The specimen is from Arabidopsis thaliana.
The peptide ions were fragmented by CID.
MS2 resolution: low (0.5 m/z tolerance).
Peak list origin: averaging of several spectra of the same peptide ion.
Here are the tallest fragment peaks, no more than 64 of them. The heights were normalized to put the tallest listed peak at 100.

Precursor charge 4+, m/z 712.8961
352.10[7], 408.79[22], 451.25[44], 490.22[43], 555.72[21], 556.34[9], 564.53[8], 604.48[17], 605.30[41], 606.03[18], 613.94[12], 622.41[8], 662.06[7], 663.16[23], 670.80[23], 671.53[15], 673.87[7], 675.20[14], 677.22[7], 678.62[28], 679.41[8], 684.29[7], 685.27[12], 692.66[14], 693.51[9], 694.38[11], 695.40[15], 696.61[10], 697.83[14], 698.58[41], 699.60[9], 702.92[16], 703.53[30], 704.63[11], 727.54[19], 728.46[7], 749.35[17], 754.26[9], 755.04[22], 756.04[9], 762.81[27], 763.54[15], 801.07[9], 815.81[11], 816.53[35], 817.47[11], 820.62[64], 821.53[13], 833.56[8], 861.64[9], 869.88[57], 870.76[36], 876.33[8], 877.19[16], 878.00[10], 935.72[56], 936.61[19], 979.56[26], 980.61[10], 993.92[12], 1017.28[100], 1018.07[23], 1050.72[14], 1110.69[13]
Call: (itraq8)-GIEVLYMVDAIDEYAIGQLK(itraq8) (prob. 99%)
PTMs: an iTRAQ 8-plex tag on the N-terminus and an iTRAQ 8-plex tag on K20 | Calculated mass: 2847.5553 Da | Intensity explained: 49% | Order not shown by the fragments: G1-E3, D9-A10, D12-E13, Y14-A15, G17-Q18
Peak identities: y1 451.25, y2 564.53, y4 749.35, y10^2 727.54, y12^2 820.62, y13^2 869.88, y14^2 935.72, y15^2 1017.28, b3 604.48, b4 703.53, b5 816.53, b6 979.56, b7 1110.69, b10^2 698.58, b11^2 755.04, b13^2 877.19, b15^2 993.92, b16^2 1050.72, b4 isotope 704.63, b5 isotope 817.47, b6 isotope 980.61